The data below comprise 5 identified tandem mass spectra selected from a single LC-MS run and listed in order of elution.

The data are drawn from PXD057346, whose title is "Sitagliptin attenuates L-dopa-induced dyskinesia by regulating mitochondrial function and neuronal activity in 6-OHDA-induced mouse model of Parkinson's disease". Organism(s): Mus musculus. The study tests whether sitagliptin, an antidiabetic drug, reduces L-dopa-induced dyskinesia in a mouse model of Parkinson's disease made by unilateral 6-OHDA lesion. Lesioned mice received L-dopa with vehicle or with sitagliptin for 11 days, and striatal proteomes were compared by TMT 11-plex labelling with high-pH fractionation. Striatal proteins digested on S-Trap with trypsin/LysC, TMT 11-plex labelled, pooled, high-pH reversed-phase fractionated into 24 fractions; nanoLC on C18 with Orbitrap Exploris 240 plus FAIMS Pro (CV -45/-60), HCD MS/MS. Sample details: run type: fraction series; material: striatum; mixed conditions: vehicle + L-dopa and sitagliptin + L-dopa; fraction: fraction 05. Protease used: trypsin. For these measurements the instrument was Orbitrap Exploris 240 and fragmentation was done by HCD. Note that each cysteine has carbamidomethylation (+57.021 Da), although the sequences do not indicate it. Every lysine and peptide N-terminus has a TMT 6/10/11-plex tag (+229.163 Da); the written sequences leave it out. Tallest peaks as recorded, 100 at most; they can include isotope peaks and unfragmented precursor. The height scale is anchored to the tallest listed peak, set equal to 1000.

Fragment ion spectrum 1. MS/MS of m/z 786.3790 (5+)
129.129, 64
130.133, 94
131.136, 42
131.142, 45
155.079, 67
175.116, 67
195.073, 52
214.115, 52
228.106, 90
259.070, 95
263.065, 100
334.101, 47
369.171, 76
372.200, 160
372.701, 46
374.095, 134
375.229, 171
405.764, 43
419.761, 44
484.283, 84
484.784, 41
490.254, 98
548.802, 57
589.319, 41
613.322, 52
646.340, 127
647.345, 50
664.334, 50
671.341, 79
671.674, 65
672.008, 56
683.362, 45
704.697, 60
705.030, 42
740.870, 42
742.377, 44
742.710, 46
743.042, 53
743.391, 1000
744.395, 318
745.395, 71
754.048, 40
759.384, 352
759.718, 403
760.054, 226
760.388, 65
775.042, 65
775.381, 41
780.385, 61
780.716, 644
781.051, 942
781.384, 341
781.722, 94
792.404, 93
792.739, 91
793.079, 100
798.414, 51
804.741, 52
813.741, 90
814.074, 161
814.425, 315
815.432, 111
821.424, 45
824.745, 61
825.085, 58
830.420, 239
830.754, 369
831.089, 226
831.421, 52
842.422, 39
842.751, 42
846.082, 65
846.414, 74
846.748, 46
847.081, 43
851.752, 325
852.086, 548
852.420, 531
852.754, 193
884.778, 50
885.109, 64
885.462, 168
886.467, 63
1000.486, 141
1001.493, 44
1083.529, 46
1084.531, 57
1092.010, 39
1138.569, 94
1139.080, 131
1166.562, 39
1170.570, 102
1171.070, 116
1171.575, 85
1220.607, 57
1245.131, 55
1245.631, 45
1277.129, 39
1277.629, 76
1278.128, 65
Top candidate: KNHEEEM(+15.99)NALRGQVGGDVNVEM(+15.99)DAAPGVDLSR [99%]
Marked peaks: y7 at 743.391; b17(3+)+i at 781.051; b17(3+) at 780.716; b19(3+)+i at 852.086; b19(3+)+2i at 852.420; b17(3+)+2i at 781.384; b19(3+) at 851.752; y7+i at 744.395; y8 at 814.425; b19(3+)+3i at 852.754; y3 at 375.229; y9 at 885.462; b18(3+)+i at 814.074; y7(2+) at 372.200; y10 at 1000.486; y6 at 646.340; b17(2+)+i at 1171.070; y8+i at 815.432; b17(2+) at 1170.570; int(M(+15.99)D) at 263.065; y4 at 490.254; b17(3+)+3i at 781.722; tag reporter at 130.133; b18(3+) at 813.741; b17(2+)+2i at 1171.575; b4(2+) at 484.283; b13(3+) at 671.341; int(PGVD) at 369.171; b19(2+)+i at 1277.629; y7+2i at 745.395; int(PG) at 155.079; y1 at 175.116; b19(2+)+2i at 1278.128; b13(3+)+i at 671.674; tag reporter at 129.129; b20(3+)+i at 885.109; y9+i at 886.467; b5(2+) at 548.802; y11-CH4SO+i at 1084.531; b13(3+)+2i at 672.008; b16(3+)+2i at 743.042; b6(2+) at 613.322; int(VN) at 214.115; b20(3+) at 884.778; y6+i at 647.345; int(M(+15.99)DA) at 334.101; b16(3+)+i at 742.710; y11-CH4SO at 1083.529; y7(2+)+i at 372.701; tag reporter at 131.142; b16(3+) at 742.377; b3(2+) at 419.761; y10+i at 1001.493; tag reporter at 131.136; y5 at 589.319; b4(2+)+i at 484.784; b19(2+) at 1277.129

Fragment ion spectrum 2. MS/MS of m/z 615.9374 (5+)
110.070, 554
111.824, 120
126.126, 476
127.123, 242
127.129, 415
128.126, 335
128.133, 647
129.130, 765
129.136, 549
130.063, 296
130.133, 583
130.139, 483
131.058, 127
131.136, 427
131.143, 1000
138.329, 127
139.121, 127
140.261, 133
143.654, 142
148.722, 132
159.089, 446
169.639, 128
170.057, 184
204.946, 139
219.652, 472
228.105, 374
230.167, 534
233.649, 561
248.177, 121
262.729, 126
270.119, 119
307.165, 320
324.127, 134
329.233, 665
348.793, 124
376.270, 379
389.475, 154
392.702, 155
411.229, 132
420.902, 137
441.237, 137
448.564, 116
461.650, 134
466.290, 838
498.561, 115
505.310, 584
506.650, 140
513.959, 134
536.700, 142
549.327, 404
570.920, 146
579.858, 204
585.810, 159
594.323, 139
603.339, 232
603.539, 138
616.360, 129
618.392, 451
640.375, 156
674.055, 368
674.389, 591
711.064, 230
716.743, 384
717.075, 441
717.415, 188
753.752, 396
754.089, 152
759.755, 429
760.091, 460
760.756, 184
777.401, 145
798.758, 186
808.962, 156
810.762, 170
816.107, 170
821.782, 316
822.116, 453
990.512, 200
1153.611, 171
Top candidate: VHM(+15.99)WEQTVKKDENEIEK [99%]
Marked peaks: tag reporter at 131.143; b2 at 466.290; tag reporter at 129.130; b1 at 329.233; tag reporter at 128.133; y11(3+)+i at 674.389; y2 at 505.310; tag reporter at 130.133; b2(2+) at 233.649; immonium H at 110.070; tag reporter at 129.136; tag ion at 230.167; tag reporter at 130.139; tag reporter at 126.126; y13(3+)+i at 760.091; y14(3+)+i at 822.116; y3 at 618.392; immonium W at 159.089; y12(3+)+i at 717.075; y13(3+) at 759.755; tag reporter at 131.136; tag reporter at 127.129; b3-CH4SO at 549.327; y12(3+) at 716.743; y1 at 376.270; y11(3+) at 674.055; tag reporter at 128.126; b3(2+) at 307.165; y14(3+) at 821.782; tag reporter at 127.123; y6 at 990.512; y12(3+)+2i at 717.415; y10(3+) at 640.375

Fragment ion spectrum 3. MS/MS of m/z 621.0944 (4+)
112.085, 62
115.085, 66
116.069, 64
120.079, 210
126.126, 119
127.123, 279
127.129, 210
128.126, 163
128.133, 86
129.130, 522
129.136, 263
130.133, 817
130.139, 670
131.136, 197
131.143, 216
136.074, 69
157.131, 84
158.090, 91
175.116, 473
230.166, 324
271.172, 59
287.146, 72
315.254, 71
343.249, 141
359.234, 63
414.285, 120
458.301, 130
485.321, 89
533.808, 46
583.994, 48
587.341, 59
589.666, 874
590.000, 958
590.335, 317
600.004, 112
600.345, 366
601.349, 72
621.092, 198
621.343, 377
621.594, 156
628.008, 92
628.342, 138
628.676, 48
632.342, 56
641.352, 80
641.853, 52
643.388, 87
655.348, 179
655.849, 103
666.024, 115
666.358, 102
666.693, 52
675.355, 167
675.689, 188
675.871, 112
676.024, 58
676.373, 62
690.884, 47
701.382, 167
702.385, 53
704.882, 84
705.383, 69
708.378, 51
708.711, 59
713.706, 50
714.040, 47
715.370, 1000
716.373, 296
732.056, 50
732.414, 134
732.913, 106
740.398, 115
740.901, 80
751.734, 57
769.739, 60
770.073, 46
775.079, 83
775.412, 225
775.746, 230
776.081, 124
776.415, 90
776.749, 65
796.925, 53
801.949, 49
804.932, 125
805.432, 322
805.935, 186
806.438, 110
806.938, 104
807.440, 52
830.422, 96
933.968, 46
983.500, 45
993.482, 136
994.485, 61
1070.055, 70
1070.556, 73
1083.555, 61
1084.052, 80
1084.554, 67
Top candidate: LAADDFRLKYENEVALR [99%]
Marked peaks: b5 at 715.370; y12(3+)+i at 590.000; y12(3+) at 589.666; tag reporter at 130.133; tag reporter at 130.139; tag reporter at 129.130; y1 at 175.116; prec(4+)+i at 621.343; b4 at 600.345; tag ion at 230.166; y12(3+)+2i at 590.335; b5+i at 716.373; tag reporter at 127.123; tag reporter at 129.136; tag reporter at 131.143; tag reporter at 127.129; immonium F at 120.079; prec(4+) at 621.092; tag reporter at 131.136; b13(3+)+i at 675.689; y6 at 701.382; b13(3+) at 675.355; tag reporter at 128.126; prec(4+)+2i at 621.594; b1 at 343.249; y13(3+)+i at 628.342; y8 at 993.482; y10(2+) at 732.414; y4 at 458.301; b2 at 414.285; tag reporter at 126.126; y9(2+) at 675.871; y10(2+)+i at 732.913; y7 at 830.422; y13(3+) at 628.008; y1-NH3 at 158.090; b3 at 485.321; tag reporter at 128.133; y16(2+)+i at 1070.556; b4+i at 601.349; a1 at 315.254; y16(2+) at 1070.055; immonium Y at 136.074; y3 at 359.234; immonium R-NH3 at 112.085; y9(2+)+i at 676.373; y8+i at 994.485; y2-NH3 at 271.172; y5 at 587.341; b14(3+)+i at 708.711; b13(3+)+2i at 676.024; b12(3+) at 632.342; y6+i at 702.385; b14(3+) at 708.378; y16(3+) at 713.706; b15(3+) at 732.056; y11-NH3(2+) at 801.949; y13(3+)+2i at 628.676; y16(3+)+i at 714.040

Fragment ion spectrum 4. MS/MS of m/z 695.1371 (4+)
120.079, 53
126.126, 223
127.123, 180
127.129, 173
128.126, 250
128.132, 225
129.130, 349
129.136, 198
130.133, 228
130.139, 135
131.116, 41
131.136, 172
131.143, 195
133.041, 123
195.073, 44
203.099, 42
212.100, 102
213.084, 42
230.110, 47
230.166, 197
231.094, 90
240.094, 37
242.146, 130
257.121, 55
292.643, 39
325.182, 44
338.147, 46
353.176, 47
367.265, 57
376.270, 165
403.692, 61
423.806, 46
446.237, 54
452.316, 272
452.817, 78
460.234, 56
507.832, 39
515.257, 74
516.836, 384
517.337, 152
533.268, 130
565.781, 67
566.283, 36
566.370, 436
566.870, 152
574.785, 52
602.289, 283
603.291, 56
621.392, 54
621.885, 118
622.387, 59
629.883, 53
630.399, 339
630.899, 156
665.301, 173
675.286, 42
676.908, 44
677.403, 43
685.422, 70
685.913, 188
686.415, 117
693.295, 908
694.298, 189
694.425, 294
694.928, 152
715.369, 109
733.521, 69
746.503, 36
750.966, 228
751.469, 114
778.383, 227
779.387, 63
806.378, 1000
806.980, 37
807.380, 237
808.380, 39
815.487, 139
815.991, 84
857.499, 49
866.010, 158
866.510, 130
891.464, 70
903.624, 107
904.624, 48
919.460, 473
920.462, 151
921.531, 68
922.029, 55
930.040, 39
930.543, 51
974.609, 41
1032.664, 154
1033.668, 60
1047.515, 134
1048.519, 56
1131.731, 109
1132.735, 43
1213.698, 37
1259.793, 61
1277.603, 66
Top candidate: DTSCLLQTELQQVEGLKK [99%]
Marked peaks: b5 at 806.378; b4 at 693.295; b6 at 919.460; y6(2+) at 566.370; y5(2+) at 516.836; tag reporter at 129.130; y7(2+) at 630.399; y4(2+) at 452.316; tag reporter at 128.126; b5+i at 807.380; y9(2+) at 750.966; tag reporter at 130.133; a5 at 778.383; tag reporter at 128.132; tag reporter at 126.126; tag reporter at 129.136; tag ion at 230.166; tag reporter at 131.143; b4+i at 694.298; y8-NH3(2+) at 685.913; tag reporter at 127.123; tag reporter at 127.129; a4 at 665.301; tag reporter at 131.136; y1 at 376.270; y11(2+) at 866.010; y7(2+)+i at 630.899; y5 at 1032.664; y5(2+)+i at 517.337; y6(2+)+i at 566.870; b6+i at 920.462; y10(2+) at 815.487; tag reporter at 130.139; b7 at 1047.515; int(LQ) at 242.146; b3 at 533.268; y11(2+)+i at 866.510; immonium C(cam) at 133.041; y7-NH3(2+) at 621.885; y8-NH3(2+)+i at 686.415; y9(2+)+i at 751.469; y6 at 1131.731; y4 at 903.624; int(QT-H2O) at 212.100; int(TE) at 231.094; y10(2+)+i at 815.991; y4(2+)+i at 452.817; b3-H2O at 515.257; y8-H2O(2+) at 685.422; a6 at 891.464; y2 at 733.521; y12-NH3(2+) at 921.531; b9 at 1277.603; a5+i at 779.387; y7 at 1259.793; y5+i at 1033.668; y7-NH3(2+)+i at 622.387; y2(2+) at 367.265; b7+i at 1048.519; y12-NH3(2+)+i at 922.029; int(QQ) at 257.121; y7-H2O(2+) at 621.392; b2 at 446.237; y12(2+)+i at 930.543; y11-NH3(2+) at 857.499; y4+i at 904.624; int(QT) at 230.110; y3(2+) at 423.806; y6+i at 1132.735; int(TE-H2O) at 213.084; int(TE-CO) at 203.099; b4-H2O at 675.286; y5-H2O(2+) at 507.832; b5+2i at 808.380; y12(2+) at 930.040; y10-NH3(2+) at 806.980

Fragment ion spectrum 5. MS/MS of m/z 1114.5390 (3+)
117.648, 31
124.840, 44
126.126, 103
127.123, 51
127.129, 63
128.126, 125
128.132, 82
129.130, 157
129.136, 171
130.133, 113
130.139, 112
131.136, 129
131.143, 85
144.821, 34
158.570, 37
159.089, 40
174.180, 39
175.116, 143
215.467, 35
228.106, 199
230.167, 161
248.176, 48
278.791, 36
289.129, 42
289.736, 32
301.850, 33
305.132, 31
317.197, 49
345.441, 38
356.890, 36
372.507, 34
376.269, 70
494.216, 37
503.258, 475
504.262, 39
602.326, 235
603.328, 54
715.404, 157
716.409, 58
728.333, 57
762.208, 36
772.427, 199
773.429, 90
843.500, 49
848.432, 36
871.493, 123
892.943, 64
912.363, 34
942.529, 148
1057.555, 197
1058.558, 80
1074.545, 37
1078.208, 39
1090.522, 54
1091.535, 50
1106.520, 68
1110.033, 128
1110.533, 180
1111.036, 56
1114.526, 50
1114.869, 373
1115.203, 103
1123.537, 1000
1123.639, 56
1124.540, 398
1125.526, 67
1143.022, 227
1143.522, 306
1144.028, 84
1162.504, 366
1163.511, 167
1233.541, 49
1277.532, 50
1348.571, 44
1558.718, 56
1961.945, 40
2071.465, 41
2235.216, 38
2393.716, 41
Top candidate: SADVLGVADGVGGWRDYGVDPSQFSGTLMR [90%]
Marked peaks: y10 at 1123.537; b3 at 503.258; y10+i at 1124.540; y21(2+)+i at 1143.522; b4 at 602.326; y21(2+) at 1143.022; b6 at 772.427; b9 at 1057.555; b20(2+)+i at 1110.533; tag reporter at 129.136; tag ion at 230.167; tag reporter at 129.130; b5 at 715.404; b8 at 942.529; y1 at 175.116; tag reporter at 131.136; b20(2+) at 1110.033; tag reporter at 128.126; b7 at 871.493; tag reporter at 130.133; tag reporter at 130.139; tag reporter at 126.126; b6+i at 773.429; tag reporter at 131.143; y21(2+)+2i at 1144.028; tag reporter at 128.132; b9+i at 1058.558; y10-NH3 at 1106.520; b16(2+) at 892.943; tag reporter at 127.129; b5+i at 716.409; b20(2+)+2i at 1111.036; b4+i at 603.328; tag reporter at 127.123; prec(3+) at 1114.526; a7 at 843.500; b1 at 317.197; y2-NH3 at 289.129; immonium W at 159.089; b3+i at 504.262